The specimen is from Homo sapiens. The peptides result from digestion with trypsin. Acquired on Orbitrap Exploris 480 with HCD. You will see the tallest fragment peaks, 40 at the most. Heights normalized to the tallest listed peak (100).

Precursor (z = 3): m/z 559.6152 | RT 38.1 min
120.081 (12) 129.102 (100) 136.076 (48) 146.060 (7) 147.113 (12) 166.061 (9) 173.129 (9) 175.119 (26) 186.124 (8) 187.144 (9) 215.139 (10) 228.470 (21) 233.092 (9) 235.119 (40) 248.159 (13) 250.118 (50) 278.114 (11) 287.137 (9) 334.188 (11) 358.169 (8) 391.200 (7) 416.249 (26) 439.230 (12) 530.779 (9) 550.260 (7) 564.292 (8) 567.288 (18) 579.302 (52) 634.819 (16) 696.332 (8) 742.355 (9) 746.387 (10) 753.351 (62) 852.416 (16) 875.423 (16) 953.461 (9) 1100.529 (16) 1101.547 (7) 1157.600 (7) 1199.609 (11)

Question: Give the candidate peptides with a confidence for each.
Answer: NYLEPGKECVQPATK, 0.99

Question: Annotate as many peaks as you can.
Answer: y1 at 147.11, y2 at 248.16, y4 at 416.25, y7 at 746.39, y8 at 875.42, y10²⁺ at 530.78, y11 at 1157.60, y11²⁺ at 579.30, b2 at 278.11, b3 at 391.20, y1-H2O at 129.10, y12-H2O²⁺ at 634.82, a2 at 250.12, Imm-Y at 136.08

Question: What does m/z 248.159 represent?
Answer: You are looking at y2 at m/z 248.159, which corresponds to the last 2 residues (TK), charge 1+.